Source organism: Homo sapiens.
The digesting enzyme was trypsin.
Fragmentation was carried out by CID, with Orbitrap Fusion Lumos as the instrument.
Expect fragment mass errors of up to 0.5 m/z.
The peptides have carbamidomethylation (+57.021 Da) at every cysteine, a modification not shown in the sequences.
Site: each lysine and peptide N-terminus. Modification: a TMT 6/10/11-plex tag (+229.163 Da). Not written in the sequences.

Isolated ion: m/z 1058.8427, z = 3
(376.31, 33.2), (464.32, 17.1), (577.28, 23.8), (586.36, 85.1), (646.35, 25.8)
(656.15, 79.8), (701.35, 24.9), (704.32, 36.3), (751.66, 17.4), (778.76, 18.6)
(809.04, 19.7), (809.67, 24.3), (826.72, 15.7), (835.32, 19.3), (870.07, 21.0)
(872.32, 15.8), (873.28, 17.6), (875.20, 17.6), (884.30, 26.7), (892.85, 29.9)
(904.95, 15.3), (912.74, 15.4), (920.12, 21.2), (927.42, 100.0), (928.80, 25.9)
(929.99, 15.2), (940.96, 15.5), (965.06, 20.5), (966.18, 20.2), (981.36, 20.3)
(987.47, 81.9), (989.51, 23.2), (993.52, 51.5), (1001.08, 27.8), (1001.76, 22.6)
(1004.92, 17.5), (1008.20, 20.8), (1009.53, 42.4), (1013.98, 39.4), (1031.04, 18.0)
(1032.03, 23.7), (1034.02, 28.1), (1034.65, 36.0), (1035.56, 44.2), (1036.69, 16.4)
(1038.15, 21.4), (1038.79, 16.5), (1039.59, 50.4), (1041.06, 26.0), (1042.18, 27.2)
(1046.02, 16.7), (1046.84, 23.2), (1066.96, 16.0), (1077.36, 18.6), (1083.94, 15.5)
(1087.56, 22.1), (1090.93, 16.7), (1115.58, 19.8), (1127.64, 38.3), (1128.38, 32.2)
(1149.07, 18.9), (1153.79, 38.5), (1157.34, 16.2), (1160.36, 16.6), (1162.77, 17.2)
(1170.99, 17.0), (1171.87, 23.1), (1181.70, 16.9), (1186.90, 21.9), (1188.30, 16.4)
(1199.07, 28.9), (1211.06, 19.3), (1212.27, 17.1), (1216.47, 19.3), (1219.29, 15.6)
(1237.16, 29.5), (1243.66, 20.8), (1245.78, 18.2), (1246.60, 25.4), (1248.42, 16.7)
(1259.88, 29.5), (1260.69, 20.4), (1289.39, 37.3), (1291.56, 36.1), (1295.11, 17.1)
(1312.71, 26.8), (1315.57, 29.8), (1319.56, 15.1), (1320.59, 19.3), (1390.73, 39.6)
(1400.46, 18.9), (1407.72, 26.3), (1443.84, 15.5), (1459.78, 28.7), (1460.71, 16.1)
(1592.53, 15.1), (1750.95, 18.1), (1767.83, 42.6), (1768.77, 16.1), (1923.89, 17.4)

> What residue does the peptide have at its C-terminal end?
Lysine [K].

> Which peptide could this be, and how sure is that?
{"SEPLPTFNQFS[+79.9663]PISS[+79.9663]PEPEDPIK": "fairly high, 90%", "SEPLPTFNQFS[+79.9663]PIS[+79.9663]SPEPEDPIK": "very low, 5%"}

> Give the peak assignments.
y1 (376.31), y3 (586.36), y4 (701.35), y6 (927.42), y8 (1153.79), y8++ (577.28), y9 (1320.59), y10 (1407.72), y10++ (704.32), y12++ (809.67), y13++ (892.85), b4 (656.15), b8 (1115.58), b9 (1243.66), b10 (1390.73), b13 (1767.83), b22++ (1400.46), y18-H3PO4++ (1162.77), b11-H3PO4 (1459.78), b13-H3PO4++ (835.32), b15-H3PO4 (1923.89), y16++ or a8 (1087.56), b11-H3PO4 13C (1460.71), b13 13C (1768.77)

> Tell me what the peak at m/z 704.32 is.
The ion y10++ accounts for m/z 704.32: the last 10 residues (SSPEPEDPIK), charge 2+.